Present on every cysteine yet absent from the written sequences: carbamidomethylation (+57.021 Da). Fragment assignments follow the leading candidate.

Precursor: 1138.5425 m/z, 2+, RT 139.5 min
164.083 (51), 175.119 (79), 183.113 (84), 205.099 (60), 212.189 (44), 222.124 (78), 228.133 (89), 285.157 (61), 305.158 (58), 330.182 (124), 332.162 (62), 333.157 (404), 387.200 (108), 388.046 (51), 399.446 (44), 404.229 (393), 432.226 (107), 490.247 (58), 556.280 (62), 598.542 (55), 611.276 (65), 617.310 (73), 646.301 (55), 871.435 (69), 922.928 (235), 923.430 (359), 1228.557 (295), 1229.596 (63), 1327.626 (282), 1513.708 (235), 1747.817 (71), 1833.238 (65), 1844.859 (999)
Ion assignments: 1844.859 (y15), 333.157 (b4), 404.229 (a5), 923.430 (y15^2 M+1), 1228.557 (y10), 1327.626 (y11), 1513.708 (y12), 922.928 (y15^2), 432.226 (b5), 175.119 (y1), 617.310 (internal PSFWV), 1747.817 (y14), 871.435 (y7), 611.276 (y5), 332.162 (internal PSF), 205.099 (internal FG)
Assignment: GAFGVPSFWVNNELFYGTDR
P(correct): 90%
Alternative assignments: n/a
Modified residues: none | Calculated mass: 2275.0698 Da | Matched intensity: 77% | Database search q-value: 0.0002 | Protein match: C2H2-type domain-containing protein (NEMVEDRAFT_v1g243590, A7S8K4) | Organism: Nematostella vectensis | Residues the ladder does not order: G1-G4, S7-F8, N11-E13, L14-F15, Y16-D19

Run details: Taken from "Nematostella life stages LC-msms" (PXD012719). The analysed material came from Nematostella vectensis. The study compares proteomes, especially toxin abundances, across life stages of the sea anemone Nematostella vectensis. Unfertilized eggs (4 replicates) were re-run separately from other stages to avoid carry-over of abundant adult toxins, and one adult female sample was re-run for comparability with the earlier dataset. Cleavage enzyme: trypsin. Instrument: Q Exactive, HCD.